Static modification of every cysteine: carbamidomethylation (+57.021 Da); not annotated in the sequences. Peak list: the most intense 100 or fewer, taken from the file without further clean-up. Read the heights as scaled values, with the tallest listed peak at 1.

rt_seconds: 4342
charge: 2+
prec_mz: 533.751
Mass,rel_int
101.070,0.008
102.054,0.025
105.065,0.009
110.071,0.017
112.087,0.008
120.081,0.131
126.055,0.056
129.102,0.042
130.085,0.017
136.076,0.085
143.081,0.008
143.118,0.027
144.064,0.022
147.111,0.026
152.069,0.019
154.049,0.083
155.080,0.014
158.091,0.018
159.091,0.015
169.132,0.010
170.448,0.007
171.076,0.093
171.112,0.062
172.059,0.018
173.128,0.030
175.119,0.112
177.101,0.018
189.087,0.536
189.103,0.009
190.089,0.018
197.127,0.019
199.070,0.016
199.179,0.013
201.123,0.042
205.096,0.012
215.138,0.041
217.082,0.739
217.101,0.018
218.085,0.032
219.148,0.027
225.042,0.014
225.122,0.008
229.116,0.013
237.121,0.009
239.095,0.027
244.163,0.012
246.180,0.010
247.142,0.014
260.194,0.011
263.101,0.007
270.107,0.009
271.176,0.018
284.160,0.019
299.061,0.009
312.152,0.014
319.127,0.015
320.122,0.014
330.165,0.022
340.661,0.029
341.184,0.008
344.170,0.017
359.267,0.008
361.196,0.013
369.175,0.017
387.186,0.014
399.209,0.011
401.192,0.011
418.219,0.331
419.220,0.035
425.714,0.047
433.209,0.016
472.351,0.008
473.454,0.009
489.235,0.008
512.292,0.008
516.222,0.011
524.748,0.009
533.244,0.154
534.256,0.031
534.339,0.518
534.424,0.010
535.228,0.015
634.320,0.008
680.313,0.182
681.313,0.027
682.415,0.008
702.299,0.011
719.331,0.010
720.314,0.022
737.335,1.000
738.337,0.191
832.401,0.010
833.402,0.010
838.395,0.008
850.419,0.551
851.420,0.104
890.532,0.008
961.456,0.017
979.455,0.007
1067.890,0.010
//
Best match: SEIGFDGWR 99%
Mods: none
Formula: C48H67N13O15
Calculated mass: 1065.4880 Da
Matched intensity: 72%
Bond coverage: 7 of 8
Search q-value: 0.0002
Measured neutral mass: 1065.487 Da
Residues the ladder does not order: F5-D6
Peak identities:
immonium E: 102.054
immonium R-NH3: 112.087
immonium F: 120.081
internal-IG-CO: 143.118
y1-NH3: 158.091
immonium W: 159.091
internal-IG: 171.112
y1: 175.119
internal-GF-CO: 177.101
a2: 189.087
a2+i: 190.089
b2-H2O: 199.070
internal-GF: 205.096
b2: 217.082
b2+i: 218.085
internal-FD: 263.101
b3-H2O: 312.152
internal-GFD: 320.122
b3: 330.165
y5²⁺: 340.661
y2-NH3: 344.170
y2: 361.196
y6²⁺: 369.175
b4: 387.186
y3-NH3: 401.192
y3: 418.219
y3+i: 419.220
y7²⁺: 425.714
internal-IGFD: 433.209
y4-NH3: 516.222
prec-H2O²⁺: 524.748
y5: 680.313
y5+i: 681.313
y6-H2O: 719.331
y6-NH3: 720.314
y6: 737.335
y6+i: 738.337
y7-H2O: 832.401
y7-H2O+i: 833.402
y7: 850.419
y7+i: 851.420
y8-H2O: 961.456
y8: 979.455

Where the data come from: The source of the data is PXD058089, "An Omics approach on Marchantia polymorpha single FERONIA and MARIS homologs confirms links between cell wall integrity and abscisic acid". Derived from Marchantia polymorpha. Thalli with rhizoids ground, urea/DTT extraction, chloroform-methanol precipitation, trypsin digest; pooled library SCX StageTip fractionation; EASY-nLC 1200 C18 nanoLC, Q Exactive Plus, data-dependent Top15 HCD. Recorded for this sample: run type: fraction series; material: thallus with rhizoids; pooled conditions: Tak-1, Tak-2, Mpfer-1, Mpmri-1; extract: strong cation exchange fractionation; fraction: SCX fraction 8. Proteolysis: trypsin. Spectra from Q Exactive Plus, fragmentation method HCD.